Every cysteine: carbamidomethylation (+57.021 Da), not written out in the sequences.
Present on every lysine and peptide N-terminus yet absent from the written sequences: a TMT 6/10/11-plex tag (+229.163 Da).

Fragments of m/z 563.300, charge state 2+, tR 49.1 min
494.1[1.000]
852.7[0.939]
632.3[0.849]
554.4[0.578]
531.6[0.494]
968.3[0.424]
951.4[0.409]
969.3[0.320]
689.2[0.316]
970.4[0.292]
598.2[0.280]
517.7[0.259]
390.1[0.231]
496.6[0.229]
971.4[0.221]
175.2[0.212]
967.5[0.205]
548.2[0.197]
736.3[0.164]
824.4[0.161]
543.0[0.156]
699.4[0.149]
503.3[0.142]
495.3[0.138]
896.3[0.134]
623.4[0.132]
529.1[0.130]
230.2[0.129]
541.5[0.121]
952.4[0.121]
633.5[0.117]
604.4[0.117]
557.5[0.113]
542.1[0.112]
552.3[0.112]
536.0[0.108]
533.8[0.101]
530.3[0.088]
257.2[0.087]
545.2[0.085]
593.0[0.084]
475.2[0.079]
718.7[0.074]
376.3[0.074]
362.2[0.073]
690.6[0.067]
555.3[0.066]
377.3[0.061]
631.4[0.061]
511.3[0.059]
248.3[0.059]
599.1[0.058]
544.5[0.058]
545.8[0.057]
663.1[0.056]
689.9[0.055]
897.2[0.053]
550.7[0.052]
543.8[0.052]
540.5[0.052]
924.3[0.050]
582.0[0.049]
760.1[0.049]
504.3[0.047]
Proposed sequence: CLEGYVR
How sure: 98%
Mods: only the fixed ones
Chemical formula: C46[13C]4H81N12[15N]O14S
Theoretical neutral mass: 1124.5851 Da
Bond coverage: 5 of 6
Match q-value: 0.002
Protein: Multiple epidermal growth factor-like domains protein 9 (Megf9, Q8BH27)
Position in protein: 435-441
Taxon: Mus musculus
Precursor neutral mass: 1124.585 Da
Order taken from the database: Y5-V6
Annotated peaks:
494.1[1.000] = y4
852.7[0.939] = unknown
632.3[0.849] = b3
554.4[0.578] = p-H2O^2
531.6[0.494] = unknown
968.3[0.424] = unknown
951.4[0.409] = b6
969.3[0.320] = unknown
689.2[0.316] = b4
970.4[0.292] = unknown
598.2[0.280] = unknown
517.7[0.259] = unknown
390.1[0.231] = b1
496.6[0.229] = unknown
971.4[0.221] = unknown
175.2[0.212] = y1
967.5[0.205] = unknown
548.2[0.197] = unknown
736.3[0.164] = y6
824.4[0.161] = unknown
543.0[0.156] = unknown
699.4[0.149] = unknown
503.3[0.142] = b2
495.3[0.138] = unknown
896.3[0.134] = unknown
623.4[0.132] = y5
529.1[0.130] = unknown
230.2[0.129] = unknown
541.5[0.121] = unknown
952.4[0.121] = b6 M+1
633.5[0.117] = unknown
604.4[0.117] = a3
557.5[0.113] = unknown
542.1[0.112] = unknown
552.3[0.112] = unknown
536.0[0.108] = unknown
533.8[0.101] = unknown
530.3[0.088] = unknown
257.2[0.087] = unknown
545.2[0.085] = unknown
593.0[0.084] = unknown
475.2[0.079] = a2
718.7[0.074] = unknown
376.3[0.074] = unknown
362.2[0.073] = a1
690.6[0.067] = unknown
555.3[0.066] = unknown
377.3[0.061] = unknown
631.4[0.061] = unknown
511.3[0.059] = unknown
248.3[0.059] = unknown
599.1[0.058] = unknown
544.5[0.058] = unknown
545.8[0.057] = unknown
663.1[0.056] = unknown
689.9[0.055] = unknown
897.2[0.053] = unknown
550.7[0.052] = unknown
543.8[0.052] = unknown
540.5[0.052] = unknown
924.3[0.050] = unknown
582.0[0.049] = unknown
760.1[0.049] = unknown
504.3[0.047] = b2 M+1

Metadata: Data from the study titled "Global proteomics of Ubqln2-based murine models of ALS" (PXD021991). Species in the dataset: Homo sapiens and Mus musculus. Sample conditions: material: hippocampus; tmt channels: Ubqln2 knockout and wild type littermates mixed; method: TMT10-plex SPS-MS3, Orbitrap Fusion; fraction: 4. enzyme=trypsin. Fragmentation was done with CID. Low-resolution MS/MS; allow 0.5 m/z on fragment masses.